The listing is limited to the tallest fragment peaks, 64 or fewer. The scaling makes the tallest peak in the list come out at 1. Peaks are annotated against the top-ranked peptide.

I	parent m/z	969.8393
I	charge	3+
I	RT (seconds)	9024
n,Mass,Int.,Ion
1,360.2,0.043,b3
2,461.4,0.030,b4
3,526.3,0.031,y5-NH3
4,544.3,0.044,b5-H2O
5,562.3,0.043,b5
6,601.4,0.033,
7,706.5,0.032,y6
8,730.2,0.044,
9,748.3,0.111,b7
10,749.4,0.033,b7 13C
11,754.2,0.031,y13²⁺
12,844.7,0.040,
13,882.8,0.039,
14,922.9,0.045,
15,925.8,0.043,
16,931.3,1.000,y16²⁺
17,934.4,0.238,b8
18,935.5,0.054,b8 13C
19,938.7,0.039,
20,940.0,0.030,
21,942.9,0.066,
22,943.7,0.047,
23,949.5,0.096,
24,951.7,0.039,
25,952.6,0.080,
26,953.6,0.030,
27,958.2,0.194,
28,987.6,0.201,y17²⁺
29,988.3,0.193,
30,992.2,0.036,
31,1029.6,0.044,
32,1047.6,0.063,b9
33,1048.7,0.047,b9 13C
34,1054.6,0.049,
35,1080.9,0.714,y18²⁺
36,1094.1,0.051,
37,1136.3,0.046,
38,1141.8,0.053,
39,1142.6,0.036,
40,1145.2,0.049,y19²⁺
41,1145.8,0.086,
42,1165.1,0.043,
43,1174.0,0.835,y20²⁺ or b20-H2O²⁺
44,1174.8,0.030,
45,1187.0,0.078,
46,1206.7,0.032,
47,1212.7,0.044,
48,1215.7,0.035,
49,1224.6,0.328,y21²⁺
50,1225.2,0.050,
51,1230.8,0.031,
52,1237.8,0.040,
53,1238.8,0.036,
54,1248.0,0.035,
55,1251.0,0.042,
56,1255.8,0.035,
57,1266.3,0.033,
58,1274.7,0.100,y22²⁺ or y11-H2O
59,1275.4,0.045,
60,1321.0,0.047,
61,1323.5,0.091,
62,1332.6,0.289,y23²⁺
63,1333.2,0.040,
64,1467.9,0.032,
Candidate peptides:
1. (+26)-AFDTTGEWLPQETLDTIKEYLIAVK | weak, 40%
Precursor neutral mass: 2906.496 Da

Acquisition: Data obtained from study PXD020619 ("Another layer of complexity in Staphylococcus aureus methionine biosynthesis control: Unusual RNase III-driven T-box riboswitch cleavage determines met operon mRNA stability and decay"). organism=Staphylococcus aureus subsp. aureus str. Newman. Digest: trypsin. Acquired with CID fragmentation. MS2 resolution: low (0.5 m/z tolerance).